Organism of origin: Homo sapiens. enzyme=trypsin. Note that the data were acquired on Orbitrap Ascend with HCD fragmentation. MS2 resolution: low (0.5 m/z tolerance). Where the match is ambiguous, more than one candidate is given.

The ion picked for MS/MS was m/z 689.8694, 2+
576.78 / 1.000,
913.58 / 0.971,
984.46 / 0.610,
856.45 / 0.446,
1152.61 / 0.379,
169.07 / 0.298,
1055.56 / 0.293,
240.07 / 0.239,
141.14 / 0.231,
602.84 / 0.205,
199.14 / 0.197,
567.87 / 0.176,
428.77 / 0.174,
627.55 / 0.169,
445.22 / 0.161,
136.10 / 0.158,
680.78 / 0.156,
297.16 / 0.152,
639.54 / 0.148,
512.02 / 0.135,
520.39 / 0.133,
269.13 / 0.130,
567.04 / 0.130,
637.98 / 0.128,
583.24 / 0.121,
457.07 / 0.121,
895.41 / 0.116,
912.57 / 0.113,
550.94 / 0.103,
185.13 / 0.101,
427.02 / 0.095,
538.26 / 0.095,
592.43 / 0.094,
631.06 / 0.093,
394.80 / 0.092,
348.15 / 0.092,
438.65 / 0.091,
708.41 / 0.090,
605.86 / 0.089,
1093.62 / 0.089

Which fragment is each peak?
[(136.10, "imm Y"), (185.13, "y(1)"), (199.14, "a(2)"), (348.15, "y(2)"), (428.77, "y(8)^2+"), (445.22, "y(3)"), (576.78, "y(12)^2+"), (592.43, "a(7)"), (680.78, "prec-H2O^2+"), (856.45, "y(8)"), (913.58, "y(9)"), (984.46, "y(10)"), (1055.56, "y(11)"), (1152.61, "y(12)")]

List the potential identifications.
#1 LLPAAGPAGGEPYR[+10.0083] - 99%

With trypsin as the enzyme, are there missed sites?
No missed sites.

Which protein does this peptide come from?
Nibrin (NBN, O60934), residues 4 to 17.